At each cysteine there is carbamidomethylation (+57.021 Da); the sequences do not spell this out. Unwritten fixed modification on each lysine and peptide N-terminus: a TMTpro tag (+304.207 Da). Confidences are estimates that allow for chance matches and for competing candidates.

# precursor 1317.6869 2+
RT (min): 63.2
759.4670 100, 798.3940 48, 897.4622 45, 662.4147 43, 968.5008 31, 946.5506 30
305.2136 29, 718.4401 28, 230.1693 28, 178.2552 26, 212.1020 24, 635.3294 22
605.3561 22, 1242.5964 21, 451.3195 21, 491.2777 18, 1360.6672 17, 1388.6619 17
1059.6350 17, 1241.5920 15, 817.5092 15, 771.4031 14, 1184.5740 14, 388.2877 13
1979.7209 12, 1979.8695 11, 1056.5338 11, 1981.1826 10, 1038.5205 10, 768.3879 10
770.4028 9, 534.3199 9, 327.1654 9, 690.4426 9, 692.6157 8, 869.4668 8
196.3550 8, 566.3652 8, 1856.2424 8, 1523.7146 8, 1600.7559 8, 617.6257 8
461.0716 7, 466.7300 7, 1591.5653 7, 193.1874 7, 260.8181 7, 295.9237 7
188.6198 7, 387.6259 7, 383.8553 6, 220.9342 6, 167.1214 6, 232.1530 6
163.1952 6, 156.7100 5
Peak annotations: PN internal at 212.1020, intact tag at 305.2136, y1 at 451.3195, b2 at 491.2777, b4 at 635.3294, y3 at 662.4147, y4 at 759.4670, a5 at 770.4028, b5 at 798.3940, y13²⁺ at 869.4668, b6 at 897.4622, b7 at 968.5008, b9 at 1184.5740, b10 at 1241.5920, b10+i at 1242.5964, a11 at 1360.6672, b11 at 1388.6619
Sequence: GESGYVASEGFPNLYPPNK
Certainty: 99%
Close rivals: n/a
Modified residues: only the fixed ones
Calculated mass: 2633.3623 Da
Precursor error: -1.1 ppm
Cleavages seen: 11 of 18
Taxon: Homo sapiens

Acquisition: Origin (species): Homo sapiens. The study asks whether the natural product sanglifehrin A, which targets the collagen chaperone cyclophilin B, reduces collagen secretion by activated myofibroblasts. The secreted proteins of TGF-beta1-stimulated IMR-90 lung fibroblasts, with and without sanglifehrin A, were profiled by TMT-labelled quantitative proteomics. Each run holds a fraction of one multiplexed pool. Digestion of the proteins employed trypsin.